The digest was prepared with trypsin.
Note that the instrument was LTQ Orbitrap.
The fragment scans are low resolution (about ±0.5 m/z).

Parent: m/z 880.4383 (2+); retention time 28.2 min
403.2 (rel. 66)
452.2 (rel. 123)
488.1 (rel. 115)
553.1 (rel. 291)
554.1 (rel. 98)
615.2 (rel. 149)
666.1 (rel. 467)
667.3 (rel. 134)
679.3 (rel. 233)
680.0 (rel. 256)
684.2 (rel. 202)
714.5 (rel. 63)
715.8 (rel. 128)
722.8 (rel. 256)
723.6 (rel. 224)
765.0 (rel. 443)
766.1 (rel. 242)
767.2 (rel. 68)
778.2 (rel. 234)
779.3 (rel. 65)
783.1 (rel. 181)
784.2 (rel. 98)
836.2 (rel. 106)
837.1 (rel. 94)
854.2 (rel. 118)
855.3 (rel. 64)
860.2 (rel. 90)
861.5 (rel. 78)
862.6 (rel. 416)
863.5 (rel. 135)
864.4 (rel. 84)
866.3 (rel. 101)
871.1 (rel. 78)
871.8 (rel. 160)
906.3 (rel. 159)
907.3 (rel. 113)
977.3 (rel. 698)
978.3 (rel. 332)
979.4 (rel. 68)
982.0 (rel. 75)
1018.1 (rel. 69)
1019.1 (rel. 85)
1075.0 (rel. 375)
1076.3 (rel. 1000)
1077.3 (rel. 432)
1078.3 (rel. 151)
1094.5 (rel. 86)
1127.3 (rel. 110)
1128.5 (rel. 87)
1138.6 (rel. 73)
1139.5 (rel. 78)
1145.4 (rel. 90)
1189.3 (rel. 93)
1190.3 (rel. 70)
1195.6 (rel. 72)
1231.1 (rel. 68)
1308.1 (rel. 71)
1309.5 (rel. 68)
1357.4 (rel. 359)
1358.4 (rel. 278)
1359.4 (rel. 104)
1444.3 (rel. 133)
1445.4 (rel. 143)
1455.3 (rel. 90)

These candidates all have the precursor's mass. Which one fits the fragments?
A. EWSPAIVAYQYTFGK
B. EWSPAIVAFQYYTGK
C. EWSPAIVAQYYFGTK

It is C, EWSPAIVAQYYFGTK. For the b and y ions, the match counts are 16 for A, 13 for B and 18 for C.

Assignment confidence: 0.99
Fragment assignments:
  403.2 b3
  452.2 y4
  553.1 b5-H2O
  554.1 b5-H2O isotope
  615.2 y5
  666.1 b6-H2O
  667.3 b6-H2O isotope
  679.3 y12(2+)
  684.2 b6
  722.8 y13(2+)
  778.2 y6
  779.3 y6 isotope
  783.1 b7
  784.2 b7 isotope
  836.2 b8-H2O
  854.2 b8
  855.3 b8 isotope
  871.1 parent-H2O(2+)
  906.3 y7
  907.3 y7 isotope
  977.3 y8
  978.3 y8 isotope
  1076.3 y9
  1077.3 y9 isotope
  1127.3 b10-H2O
  1128.5 b10-H2O isotope
  1145.4 b10
  1189.3 y10
  1190.3 y10 isotope
  1357.4 y12
  1358.4 y12 isotope
  1444.3 y13
  1445.4 y13 isotope